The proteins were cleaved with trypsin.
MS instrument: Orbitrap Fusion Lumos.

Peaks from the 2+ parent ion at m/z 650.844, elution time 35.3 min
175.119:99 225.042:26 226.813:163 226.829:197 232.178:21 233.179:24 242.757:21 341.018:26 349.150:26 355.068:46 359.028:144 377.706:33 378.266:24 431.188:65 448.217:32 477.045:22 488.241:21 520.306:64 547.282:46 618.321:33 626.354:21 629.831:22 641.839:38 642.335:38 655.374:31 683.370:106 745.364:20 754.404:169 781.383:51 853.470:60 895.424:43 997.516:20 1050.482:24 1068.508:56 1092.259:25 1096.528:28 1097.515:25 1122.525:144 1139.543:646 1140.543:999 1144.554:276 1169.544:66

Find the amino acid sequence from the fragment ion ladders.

The precursor ion at m/z 650.844 carries charge 2+, so its neutral mass is 1299.673 Da.

y-ion ladder, read starting at the C-terminus, from H2O plus a proton (19.018):
y1 175.119: +156.101 = R
y 448.217: +273.098 = perhaps S + W (order unknown)
y 547.282: +99.065 = V
y 618.321: +71.039 = A
y 781.383: +163.062 = Y
y 895.424: +114.041 = N
Remainder from the last y ion to MH+: 405.26 = T with the terminal +304.21

b series from the N-terminal end, starting value H+ (1.007):
b2 520.306: +519.299 = perhaps N + T, or Q + S, after taking off the terminal +304.21 (order unknown)
b3 683.370: +163.064 = Y
b4 754.404: +71.034 = A
b5 853.470: +99.066 = V
b7 997.516: +144.046 = perhaps G + S (order unknown)
From the final b ion to the full peptide (MH+, water subtracted): 285.15 = perhaps E + R, or V + W (order unknown)

Between the cleavages of b 997.516 and y 175.119, by the precursor mass: 129.05 = E

Result: (tmtpro)-TNYAV[144.046 Da]ER, incomplete where a mass is shown.

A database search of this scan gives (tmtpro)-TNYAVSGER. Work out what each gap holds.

- SG: calculated 144.053, observed 144.046
Total: 1299.674 Da calculated, 1299.673 Da from the precursor.

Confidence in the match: 99%
What each peak is: y1 = 175.119, internal NYA = 349.150, a1 = 378.266, y4-NH3 = 431.188, y4 = 448.217, b2 = 520.306, y5 = 547.282, y6 = 618.321, parent-H2O++ = 641.839, parent-NH3++ = 642.335, a3 = 655.374, b3 = 683.370, b4 = 754.404, y7 = 781.383, b5 = 853.470, y8 = 895.424, b7 = 997.516